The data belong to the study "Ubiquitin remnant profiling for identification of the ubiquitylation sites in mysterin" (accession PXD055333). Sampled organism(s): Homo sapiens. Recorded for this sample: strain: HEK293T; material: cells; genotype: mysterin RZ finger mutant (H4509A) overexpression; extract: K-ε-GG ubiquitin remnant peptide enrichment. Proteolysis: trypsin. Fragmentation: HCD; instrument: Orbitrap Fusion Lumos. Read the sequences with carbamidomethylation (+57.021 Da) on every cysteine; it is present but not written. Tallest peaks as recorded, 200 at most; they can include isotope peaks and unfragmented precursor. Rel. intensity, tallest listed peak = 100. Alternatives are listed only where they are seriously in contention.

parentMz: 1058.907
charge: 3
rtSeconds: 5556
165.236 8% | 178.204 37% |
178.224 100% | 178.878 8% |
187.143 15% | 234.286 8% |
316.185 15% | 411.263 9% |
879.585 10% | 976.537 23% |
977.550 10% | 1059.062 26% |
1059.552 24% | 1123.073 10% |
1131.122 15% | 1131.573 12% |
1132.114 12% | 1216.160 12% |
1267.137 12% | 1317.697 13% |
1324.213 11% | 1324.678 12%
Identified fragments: none
Call: no peptide assigned